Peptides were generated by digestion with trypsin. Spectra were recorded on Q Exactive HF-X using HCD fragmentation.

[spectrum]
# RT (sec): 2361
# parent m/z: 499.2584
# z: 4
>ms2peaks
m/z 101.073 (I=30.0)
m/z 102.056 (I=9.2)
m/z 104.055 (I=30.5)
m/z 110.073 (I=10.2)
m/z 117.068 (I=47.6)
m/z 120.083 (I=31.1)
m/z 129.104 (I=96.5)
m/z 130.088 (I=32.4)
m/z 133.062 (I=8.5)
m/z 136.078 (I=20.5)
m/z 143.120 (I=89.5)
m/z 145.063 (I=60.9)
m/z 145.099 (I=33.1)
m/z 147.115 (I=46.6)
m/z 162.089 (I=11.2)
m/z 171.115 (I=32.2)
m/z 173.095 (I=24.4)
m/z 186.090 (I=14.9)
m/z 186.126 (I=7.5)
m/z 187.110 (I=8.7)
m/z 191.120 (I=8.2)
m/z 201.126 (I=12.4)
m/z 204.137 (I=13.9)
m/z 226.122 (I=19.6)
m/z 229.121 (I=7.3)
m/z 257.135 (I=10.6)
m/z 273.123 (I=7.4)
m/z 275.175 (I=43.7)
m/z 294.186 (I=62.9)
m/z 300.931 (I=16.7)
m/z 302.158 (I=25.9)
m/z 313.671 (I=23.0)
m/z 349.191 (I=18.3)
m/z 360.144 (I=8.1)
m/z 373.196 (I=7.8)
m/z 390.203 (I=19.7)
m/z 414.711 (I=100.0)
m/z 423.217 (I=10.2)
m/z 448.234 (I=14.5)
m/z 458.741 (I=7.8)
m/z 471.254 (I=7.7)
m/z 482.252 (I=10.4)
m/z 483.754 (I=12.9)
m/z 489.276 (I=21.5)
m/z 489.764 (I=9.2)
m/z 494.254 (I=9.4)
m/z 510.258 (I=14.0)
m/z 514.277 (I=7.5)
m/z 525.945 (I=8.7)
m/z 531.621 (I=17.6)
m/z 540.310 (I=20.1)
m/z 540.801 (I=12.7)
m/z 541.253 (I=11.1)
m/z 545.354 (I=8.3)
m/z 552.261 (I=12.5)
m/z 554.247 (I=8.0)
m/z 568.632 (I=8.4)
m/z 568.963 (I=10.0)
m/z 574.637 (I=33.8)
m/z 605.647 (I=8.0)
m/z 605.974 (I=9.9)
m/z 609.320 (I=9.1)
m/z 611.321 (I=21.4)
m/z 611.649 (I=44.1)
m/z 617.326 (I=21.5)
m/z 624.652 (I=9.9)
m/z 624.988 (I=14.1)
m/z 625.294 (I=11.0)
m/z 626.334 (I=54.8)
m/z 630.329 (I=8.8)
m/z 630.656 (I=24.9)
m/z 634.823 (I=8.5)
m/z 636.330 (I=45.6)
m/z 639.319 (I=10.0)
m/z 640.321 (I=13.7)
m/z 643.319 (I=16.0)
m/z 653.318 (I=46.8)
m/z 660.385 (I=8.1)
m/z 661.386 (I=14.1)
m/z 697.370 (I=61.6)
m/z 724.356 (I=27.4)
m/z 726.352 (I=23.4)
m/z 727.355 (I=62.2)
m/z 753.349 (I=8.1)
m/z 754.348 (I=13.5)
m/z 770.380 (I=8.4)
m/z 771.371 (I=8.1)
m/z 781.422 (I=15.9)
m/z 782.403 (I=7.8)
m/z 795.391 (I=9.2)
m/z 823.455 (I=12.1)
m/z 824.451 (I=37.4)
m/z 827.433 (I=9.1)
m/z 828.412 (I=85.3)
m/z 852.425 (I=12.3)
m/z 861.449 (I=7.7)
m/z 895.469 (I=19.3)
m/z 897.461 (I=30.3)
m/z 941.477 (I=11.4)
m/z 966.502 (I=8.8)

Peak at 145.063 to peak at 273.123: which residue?
Gap: 128.060 | Match: glutamine (Q) | Residue mass: 128.059

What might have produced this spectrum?
SGQELREDLANKTEEFK
Match confidence: very strong, 99%

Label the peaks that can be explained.
m/z 101.07: imm. Q
m/z 102.06: imm. E
m/z 117.07: a2
m/z 120.08: imm. F
m/z 129.10: y1-H2O
m/z 130.09: y1-NH3
m/z 145.06: b2
m/z 147.12: y1
m/z 273.12: b3
m/z 294.19: y2
m/z 360.14: internal TEE
m/z 448.23: y7++
m/z 483.75: y8++
m/z 531.62: y13+++
m/z 574.64: y14+++
m/z 617.33: y15+++
m/z 636.33: y16+++
m/z 653.32: y5
m/z 781.42: y6
m/z 861.45: y14++
m/z 895.47: y7
m/z 966.50: y8

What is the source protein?
YtxH domain-containing protein (RAK27_06805, A0AAW9K207, Carnobacterium maltaromaticum), residues 29 to 45.

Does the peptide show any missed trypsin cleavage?
2 (after R6 and K12).